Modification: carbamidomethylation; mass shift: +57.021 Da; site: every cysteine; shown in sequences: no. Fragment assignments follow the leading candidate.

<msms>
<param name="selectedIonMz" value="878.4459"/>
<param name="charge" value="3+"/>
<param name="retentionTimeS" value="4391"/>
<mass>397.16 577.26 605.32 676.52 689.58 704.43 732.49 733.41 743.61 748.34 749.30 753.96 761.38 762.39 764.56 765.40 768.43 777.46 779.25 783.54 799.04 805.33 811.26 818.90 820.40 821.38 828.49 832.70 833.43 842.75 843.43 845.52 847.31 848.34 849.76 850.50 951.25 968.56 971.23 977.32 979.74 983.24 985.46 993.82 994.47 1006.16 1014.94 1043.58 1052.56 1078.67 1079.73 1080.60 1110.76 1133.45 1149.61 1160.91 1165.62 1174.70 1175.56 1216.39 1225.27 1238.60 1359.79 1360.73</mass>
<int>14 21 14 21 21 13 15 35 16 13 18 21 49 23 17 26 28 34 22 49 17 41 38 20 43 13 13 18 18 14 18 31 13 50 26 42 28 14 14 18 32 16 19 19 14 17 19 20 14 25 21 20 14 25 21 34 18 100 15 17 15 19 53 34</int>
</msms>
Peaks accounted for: no assignments
Matches: unidentified
Neutral mass: 2632.316 Da

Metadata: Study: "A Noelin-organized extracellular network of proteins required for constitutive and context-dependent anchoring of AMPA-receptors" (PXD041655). The study covers Mus musculus and Rattus norvegicus. enzyme=trypsin. Frag. method: CID. Expect fragment mass errors of up to 0.5 m/z.